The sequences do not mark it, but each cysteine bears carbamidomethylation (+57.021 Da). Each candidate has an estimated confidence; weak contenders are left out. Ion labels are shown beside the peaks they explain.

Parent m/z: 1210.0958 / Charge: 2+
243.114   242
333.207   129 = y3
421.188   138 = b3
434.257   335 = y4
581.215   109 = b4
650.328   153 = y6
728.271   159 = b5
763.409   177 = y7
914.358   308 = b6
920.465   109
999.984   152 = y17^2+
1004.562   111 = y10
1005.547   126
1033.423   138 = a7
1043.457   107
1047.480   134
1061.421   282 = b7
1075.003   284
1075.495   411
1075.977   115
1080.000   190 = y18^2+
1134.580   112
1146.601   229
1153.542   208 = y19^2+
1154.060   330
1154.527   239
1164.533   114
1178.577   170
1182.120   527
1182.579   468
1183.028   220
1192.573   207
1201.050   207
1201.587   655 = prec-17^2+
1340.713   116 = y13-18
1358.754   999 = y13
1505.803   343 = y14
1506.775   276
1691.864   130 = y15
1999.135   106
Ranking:
1. IFCCFWFPEKGAILTDTSVK | high
Modifications: only the fixed ones
Elemental formula: C113H167N25O30S2
Error: +0.8 ppm
Bond coverage: 12 of 19
Precursor neutral mass: 2418.177 Da
Order not shown by the fragments: P8-K10, G11-I13, T15-D16, S18-K20

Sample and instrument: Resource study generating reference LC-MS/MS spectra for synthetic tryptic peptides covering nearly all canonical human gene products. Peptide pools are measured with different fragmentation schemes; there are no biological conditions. Recorded for this sample: run type: standard. Precursor fragmentation: HCD. No biological sample was used; the peptides were synthesised.